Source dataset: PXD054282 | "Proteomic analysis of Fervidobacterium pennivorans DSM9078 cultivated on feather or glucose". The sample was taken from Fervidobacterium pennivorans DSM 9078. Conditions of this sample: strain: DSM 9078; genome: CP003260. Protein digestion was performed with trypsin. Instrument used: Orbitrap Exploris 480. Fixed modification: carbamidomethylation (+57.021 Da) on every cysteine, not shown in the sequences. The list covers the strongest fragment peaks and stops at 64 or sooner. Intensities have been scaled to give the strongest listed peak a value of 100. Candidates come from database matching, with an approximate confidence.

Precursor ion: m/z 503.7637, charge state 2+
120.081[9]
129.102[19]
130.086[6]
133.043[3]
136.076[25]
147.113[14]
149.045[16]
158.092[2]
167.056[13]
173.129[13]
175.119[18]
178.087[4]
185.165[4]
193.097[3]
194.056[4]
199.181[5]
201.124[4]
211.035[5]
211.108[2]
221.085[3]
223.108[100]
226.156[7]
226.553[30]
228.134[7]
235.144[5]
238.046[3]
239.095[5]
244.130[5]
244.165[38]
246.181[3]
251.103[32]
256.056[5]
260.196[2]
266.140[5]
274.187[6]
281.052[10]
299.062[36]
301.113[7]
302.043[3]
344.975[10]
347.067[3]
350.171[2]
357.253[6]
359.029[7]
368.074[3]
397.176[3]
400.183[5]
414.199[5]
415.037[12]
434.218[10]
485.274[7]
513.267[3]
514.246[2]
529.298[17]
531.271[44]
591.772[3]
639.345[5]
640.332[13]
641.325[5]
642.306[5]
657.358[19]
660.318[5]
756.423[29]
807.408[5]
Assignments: 147.113 (y1+ +K), 244.165 (y2+ +P), 357.253 (y3+ +L), 529.298 (y5+ +GD), 657.358 (y6+ +Q), 756.423 (y7+ +V), 251.103 (b2+ +SY), 350.171 (b3+ +V), 129.102 (y1-H2O+), 130.086 (y1-NH3+), 226.156 (y2-H2O+), 639.345 (y6-H2O+), 640.332 (y6-NH3+), 223.108 (a2+), 228.134 (VQ internal), 301.113 (QGD internal), 400.183 (VQGD internal), 414.199 (QGDL internal), 136.076 (immonium Y)
Potential peptides:
1. SYVQGDLPK: 0.99
Elemental formula: C45H71N11O15
Monoisotopic mass: 1005.5131 Da
Precursor mass error: -0.3 ppm
Intensity explained: 50%
Bonds covered: 6 of 8
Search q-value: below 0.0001
Species: Fervidobacterium pennivorans
Residues whose order the peaks leave open: S1-Y2, G5-D6